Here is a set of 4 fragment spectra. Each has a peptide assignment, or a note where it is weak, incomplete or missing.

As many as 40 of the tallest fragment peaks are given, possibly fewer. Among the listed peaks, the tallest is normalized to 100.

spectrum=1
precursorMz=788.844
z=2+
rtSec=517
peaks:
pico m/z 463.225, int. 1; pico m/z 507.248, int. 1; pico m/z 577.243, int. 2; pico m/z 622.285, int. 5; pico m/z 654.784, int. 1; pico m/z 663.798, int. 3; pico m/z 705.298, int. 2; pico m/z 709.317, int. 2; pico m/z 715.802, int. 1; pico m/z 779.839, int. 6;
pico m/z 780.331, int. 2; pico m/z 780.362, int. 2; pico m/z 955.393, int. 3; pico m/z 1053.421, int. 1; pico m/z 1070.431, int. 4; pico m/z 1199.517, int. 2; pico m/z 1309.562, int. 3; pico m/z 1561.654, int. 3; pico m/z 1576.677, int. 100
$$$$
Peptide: SYQKN(+0.98)SYQDAEDK (very high)
Modifications: deamidation on N5
Explained intensity: 94%
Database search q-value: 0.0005
Protein match: Caldesmon 1 (Cald1, E9QA15)
Assignments: 507.248 (b4) | 577.243 (y5) | 622.285 (b5) | 654.784 (y11-H2O 2+) | 663.798 (y11 2+) | 705.298 (y6) | 709.317 (b6) | 715.802 (b12 2+) | 779.839 (prec-H2O 2+) | 780.331 (prec-NH3 2+) | 955.393 (y8) | 1053.421 (y9-NH3) | 1070.431 (y9) | 1309.562 (y11-NH3) | 1576.677 (prec)

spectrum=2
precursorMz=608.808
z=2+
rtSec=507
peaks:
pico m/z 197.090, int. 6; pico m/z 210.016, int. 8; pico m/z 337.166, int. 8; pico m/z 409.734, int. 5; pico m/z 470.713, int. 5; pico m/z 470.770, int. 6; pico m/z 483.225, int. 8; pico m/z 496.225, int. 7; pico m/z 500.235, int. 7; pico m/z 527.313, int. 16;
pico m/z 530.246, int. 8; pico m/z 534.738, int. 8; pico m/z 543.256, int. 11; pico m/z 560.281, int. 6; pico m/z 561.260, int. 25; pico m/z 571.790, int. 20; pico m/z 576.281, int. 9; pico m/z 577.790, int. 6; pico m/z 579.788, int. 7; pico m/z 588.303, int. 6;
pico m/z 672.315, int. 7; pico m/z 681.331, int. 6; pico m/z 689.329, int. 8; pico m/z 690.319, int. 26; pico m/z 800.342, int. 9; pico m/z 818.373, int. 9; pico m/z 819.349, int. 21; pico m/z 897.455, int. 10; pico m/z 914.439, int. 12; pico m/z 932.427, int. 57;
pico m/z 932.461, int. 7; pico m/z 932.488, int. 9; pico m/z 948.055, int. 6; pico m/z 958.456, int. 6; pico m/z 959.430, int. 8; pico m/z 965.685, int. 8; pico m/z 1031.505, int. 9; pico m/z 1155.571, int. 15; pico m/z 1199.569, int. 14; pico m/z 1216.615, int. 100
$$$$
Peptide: K(+57.02)VLEEEEQR (low); alternatively (+57.02)-KVLEEEEQR (very low)
Protein match: Caldesmon 1 (Cald1, E9QA15)
Assignments (first sequence): 527.313 (b4) | 543.256 (y4-H2O) | 561.260 (y4) | 690.319 (y5) | 819.349 (y6) | 914.439 (b7) | 932.427 (y7) | 1031.505 (y8) | 1216.615 (prec)

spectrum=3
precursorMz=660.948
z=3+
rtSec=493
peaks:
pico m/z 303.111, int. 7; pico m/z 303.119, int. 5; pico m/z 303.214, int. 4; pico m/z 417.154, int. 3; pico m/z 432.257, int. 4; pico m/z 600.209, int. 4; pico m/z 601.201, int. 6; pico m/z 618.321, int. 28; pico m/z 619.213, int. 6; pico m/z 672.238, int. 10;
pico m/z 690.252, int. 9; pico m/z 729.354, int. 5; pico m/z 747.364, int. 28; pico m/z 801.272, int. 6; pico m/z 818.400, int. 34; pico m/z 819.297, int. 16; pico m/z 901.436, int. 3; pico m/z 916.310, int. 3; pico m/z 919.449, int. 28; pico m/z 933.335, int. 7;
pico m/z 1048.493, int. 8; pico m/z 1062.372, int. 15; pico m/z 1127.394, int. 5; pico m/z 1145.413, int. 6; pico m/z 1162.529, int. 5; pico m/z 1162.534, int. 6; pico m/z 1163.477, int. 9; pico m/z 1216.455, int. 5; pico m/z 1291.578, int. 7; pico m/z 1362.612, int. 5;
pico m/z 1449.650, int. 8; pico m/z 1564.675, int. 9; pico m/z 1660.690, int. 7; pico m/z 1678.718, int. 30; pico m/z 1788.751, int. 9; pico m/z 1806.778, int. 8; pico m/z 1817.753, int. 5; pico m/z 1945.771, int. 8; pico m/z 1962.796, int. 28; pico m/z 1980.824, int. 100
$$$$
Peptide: (+43.01)-MQNDSAENETAEGEEKR (high)
Modifications: carbamylation on the N-terminus
Explained intensity: 84%
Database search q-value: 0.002
Protein match: Caldesmon 1 (Cald1, E9QA15)
Assignments: 303.111 (b2) | 303.214 (y2) | 417.154 (b3) | 432.257 (y3) | 601.201 (b5-H2O) | 618.321 (y5) | 619.213 (b5) | 672.238 (b6-H2O) | 690.252 (b6) | 729.354 (y6-H2O) | 747.364 (y6) | 818.400 (y7) | 819.297 (b7) | 901.436 (y8-H2O) | 916.310 (b8-NH3) | 919.449 (y8) | 933.335 (b8) | 1048.493 (y9) | 1062.372 (b9) | 1145.413 (b10-H2O) | 1162.534 (y10) | 1216.455 (b11-H2O) | 1291.578 (y11) | 1362.612 (y12) | 1449.650 (y13) | 1564.675 (y14) | 1678.718 (y15) | 1788.751 (y16-H2O) | 1806.778 (y16) | 1980.824 (prec)

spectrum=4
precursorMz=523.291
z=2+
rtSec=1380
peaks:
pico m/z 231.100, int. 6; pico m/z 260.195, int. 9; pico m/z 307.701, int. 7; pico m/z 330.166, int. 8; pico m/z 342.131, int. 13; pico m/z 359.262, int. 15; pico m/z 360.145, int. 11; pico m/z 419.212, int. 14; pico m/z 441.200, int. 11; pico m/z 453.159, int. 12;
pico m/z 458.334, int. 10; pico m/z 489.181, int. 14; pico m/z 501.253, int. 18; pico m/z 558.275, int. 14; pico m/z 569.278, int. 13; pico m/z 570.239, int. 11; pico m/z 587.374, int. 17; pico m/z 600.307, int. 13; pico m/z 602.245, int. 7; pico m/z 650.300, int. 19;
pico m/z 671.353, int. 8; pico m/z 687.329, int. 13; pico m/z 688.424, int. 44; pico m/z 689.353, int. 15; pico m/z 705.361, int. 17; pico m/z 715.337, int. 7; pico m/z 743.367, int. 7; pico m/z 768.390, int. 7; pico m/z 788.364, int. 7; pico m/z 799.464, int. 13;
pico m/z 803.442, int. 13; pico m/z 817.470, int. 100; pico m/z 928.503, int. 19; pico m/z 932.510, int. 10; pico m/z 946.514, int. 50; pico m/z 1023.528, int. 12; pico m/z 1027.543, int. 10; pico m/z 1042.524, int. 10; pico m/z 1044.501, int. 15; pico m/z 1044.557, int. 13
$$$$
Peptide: VEETEVVIK (very high)
Modifications: none
Explained intensity: 54%
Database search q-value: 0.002
Protein match: Caldesmon 1 (Cald1, E9QA15)
Assignments: 260.195 (y2) | 330.166 (a3) | 359.262 (y3) | 441.200 (b4-H2O) | 458.334 (y4) | 489.181 (internal-EETE) | 570.239 (b5-H2O) | 587.374 (y5) | 687.329 (b6) | 688.424 (y6) | 768.390 (b7-H2O) | 799.464 (y7-H2O) | 817.470 (y7) | 928.503 (y8-H2O) | 946.514 (y8)

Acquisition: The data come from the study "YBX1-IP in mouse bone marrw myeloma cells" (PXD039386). Sample species: Mus musculus. Proteins interacting with YBX1 were immunoprecipitated from total lysate of mouse bone marrow myeloma cells using a YBX1 antibody and identified by mass spectrometry. Cell lysis, YBX1 immunoprecipitation, SDS-PAGE, in-gel reduction (DTT), alkylation (iodoacetamide) and trypsin digestion, peptide extraction with acetonitrile/formic acid; LC-MS/MS on Q Exactive HF. Recorded for this sample: material: bone marrow myeloma cells; treatment: immunoprecipitation with anti-YBX1 antibody; extract: YBX1 immunoprecipitate, in-gel trypsin digest. Digest: trypsin. These are CID spectra acquired on Q Exactive HF.